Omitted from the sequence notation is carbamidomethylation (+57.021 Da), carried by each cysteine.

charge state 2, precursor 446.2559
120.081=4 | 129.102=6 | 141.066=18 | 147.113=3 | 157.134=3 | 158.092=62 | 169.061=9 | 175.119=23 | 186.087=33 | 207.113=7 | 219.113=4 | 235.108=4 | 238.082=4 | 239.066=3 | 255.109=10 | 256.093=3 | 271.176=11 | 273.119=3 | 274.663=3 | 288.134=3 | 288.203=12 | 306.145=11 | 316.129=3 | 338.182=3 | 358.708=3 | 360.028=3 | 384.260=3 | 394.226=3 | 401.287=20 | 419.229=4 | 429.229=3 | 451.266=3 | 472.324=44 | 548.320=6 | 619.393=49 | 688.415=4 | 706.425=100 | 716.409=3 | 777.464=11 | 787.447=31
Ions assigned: y1 +R = 175.119, y2 +L = 288.203, y3 +I = 401.287, y4 +A = 472.324, y5 +F = 619.393, y6 +S = 706.425, y7 +A = 777.464, b2 +NA = 186.087, b3 +S = 273.119, y2-NH3 = 271.176, y3-NH3 = 384.260, y6-H2O = 688.415, b2-NH3 = 169.061, b3-H2O = 255.109, b3-NH3 = 256.093, a2 = 158.092, int. SF-CO = 207.113, int. FA = 219.113, int. SF = 235.108, int. ASF-H2O = 288.134, int. ASF = 306.145, int. SFAI = 419.229, imm F = 120.081
Shortlist: {"NASFAILR": "very high"}
Modifications: none
Precursor mass error: -0.2 ppm
Share of listed intensity explained: 81%
Cleavages seen: 7 of 7
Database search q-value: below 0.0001
Source protein: Carbamoyl phosphate synthase large chain (carB, A0AA86E1A4)
Position in protein: 264-271
Observed mass: 890.497 Da

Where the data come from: The study covers Sulfurospirillum multivorans and Sulfurospirillum cavolei NBRC 109482. Conditions of this sample: material: cells; extract: crude extract, short SDS gel cleanup. Protein digestion was performed with trypsin. The spectra come from Orbitrap Fusion, and fragmentation was by HCD.